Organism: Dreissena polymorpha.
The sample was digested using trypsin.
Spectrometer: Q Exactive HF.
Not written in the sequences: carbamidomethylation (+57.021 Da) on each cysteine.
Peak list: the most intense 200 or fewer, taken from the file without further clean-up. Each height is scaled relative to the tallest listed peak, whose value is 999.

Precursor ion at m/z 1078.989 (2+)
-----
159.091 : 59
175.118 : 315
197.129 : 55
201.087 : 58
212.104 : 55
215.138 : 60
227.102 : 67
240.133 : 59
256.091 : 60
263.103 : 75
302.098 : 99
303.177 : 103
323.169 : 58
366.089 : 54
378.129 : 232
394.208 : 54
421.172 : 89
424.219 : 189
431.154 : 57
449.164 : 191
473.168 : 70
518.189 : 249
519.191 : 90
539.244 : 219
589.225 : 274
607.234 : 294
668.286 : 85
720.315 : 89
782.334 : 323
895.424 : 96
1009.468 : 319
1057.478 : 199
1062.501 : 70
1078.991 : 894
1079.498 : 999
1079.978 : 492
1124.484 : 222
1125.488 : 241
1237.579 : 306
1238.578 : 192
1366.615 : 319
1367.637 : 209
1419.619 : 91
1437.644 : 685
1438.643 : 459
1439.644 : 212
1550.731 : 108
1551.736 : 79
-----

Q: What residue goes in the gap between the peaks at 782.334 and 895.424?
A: Difference 113.090, in line with leucine or isoleucine (L/I) (residue mass 113.084).

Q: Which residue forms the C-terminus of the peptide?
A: K (lysine).

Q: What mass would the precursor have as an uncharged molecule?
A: Using (m/z − 1.00728) × 2, the mass is 2155.963 Da.

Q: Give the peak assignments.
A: 424.22 y3+ +NYK, 539.24 y4+ +D, 668.29 y5+ +E, 782.33 y6+ +N, 895.42 y7+ +L, 1009.47 y8+ +N, 1124.48 y9+ +D, 1237.58 y10+ +L, 1366.62 y11+ +E, 1437.64 y12+ +A, 1550.73 y13+ +I, 421.17 b4+, 607.23 b6+ +DA, 720.32 b7+ +I, 1419.62 y12-H2O+, 518.19 b5-H2O+, 589.23 b6-H2O+, 201.09 int AE, 263.10 int FD, 302.10 int DDA, 378.13 int FDD, 449.16 int AFDD, 519.19 b5-H2O+ isotope, 1125.49 y9+ isotope, 1238.58 y10+ isotope, 1438.64 y12+ isotope, 1439.64 y12+ 2nd isotope, 1551.74 y13+ isotope

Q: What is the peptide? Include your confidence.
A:
1) SAFDDAIAELDNLNEDNYK (prob. 99%)

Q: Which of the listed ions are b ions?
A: b4, b6 and b7.

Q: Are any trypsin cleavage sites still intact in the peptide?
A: No missed cleavages.

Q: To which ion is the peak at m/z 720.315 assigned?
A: Assignment for m/z 720.315: b7+, i.e. the first 7 residues (SAFDDAI), charge 1+.

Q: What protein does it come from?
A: 14-3-3 protein epsilon (DPMN_015443, A0A9D4S663), residues 197 to 215.